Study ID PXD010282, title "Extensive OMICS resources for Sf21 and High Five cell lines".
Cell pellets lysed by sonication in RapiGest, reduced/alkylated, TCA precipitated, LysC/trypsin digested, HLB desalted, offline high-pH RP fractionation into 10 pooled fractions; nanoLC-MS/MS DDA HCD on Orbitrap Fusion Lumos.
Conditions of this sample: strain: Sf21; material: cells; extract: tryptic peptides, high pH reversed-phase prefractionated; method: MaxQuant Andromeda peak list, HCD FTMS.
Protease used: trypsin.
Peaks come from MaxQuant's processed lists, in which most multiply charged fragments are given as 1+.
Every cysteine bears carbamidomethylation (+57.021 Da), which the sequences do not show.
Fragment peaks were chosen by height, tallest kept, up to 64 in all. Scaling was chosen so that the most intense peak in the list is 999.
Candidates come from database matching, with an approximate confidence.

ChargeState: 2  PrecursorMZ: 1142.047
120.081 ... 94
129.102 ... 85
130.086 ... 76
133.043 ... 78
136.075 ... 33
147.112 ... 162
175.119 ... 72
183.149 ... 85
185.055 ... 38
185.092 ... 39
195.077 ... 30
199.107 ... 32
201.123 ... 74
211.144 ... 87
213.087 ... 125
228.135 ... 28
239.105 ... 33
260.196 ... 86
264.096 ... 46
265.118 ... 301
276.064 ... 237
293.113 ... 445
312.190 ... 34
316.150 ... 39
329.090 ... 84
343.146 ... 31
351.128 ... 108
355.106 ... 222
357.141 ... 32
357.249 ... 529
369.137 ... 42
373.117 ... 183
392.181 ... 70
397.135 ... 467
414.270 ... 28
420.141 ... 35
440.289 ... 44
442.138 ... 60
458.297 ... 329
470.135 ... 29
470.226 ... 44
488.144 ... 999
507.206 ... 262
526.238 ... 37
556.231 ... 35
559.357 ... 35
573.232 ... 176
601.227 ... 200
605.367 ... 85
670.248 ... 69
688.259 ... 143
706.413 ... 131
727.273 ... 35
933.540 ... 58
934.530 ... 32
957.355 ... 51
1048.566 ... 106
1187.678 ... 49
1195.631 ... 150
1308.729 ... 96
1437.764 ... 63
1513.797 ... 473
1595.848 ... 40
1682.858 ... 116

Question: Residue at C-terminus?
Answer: Residue: lysine (K).

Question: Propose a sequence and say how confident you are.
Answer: (-17.03)-QTCDISGTELFDNLTFTPLK
Estimated confidence: 99%

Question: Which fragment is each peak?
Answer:
120.081: immonium F
129.102: y1-18
130.086: y1-17
133.043: immonium C(cam)
147.112: y1
183.149: int. PL-28
185.092: a2
195.077: b2-18
199.107: int. TP
201.123: int. IS
211.144: int. PL
213.087: b2
228.135: int. NL
260.196: y2
276.064: int. CD
312.190: int. TPL
316.150: int. DIS
355.106: b3-18
357.249: y3
373.117: b3
440.289: y4-18
458.297: y4
470.135: b4-18
488.144: b4
573.232: a5
601.227: b5
605.367: y5
670.248: b6-18
688.259: b6
706.413: y6
727.273: b7-18
933.540: y8
957.355: b9-18
1048.566: y9
1195.631: y10
1308.729: y11
1437.764: y12
1682.858: y15

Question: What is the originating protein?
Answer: Protein abnormal spindle (LOC118263978, A0A9R0CX27, Spodoptera frugiperda), residues 276 to 295; the same sequence is also encoded elsewhere (other genes: 1).